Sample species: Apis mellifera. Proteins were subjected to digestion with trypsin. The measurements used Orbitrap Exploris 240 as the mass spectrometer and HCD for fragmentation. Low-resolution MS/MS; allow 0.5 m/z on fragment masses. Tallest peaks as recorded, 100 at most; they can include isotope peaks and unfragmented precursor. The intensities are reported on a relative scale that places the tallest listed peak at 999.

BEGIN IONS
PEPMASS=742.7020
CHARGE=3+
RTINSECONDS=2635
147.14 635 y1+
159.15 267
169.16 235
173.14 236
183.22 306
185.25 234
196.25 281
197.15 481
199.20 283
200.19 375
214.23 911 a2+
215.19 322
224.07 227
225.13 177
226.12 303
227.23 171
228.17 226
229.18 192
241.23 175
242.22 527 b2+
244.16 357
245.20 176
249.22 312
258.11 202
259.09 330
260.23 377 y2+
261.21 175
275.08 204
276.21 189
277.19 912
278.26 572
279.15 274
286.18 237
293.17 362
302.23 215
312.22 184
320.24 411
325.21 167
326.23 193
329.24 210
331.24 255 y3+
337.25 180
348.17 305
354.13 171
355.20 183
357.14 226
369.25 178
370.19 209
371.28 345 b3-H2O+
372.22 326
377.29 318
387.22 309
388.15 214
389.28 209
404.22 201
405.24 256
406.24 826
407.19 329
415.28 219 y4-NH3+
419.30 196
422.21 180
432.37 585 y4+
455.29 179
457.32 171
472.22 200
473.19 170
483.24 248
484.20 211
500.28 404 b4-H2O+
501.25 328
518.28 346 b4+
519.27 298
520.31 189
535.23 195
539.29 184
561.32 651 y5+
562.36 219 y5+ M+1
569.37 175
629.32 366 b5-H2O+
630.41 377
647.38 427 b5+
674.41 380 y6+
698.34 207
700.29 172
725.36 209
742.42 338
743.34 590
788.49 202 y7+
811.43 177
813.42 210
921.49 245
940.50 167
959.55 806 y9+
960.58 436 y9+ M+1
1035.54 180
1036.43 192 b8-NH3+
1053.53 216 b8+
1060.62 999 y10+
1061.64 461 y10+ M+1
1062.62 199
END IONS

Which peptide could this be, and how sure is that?
QIFEEYENITGNNIETAIK [99%]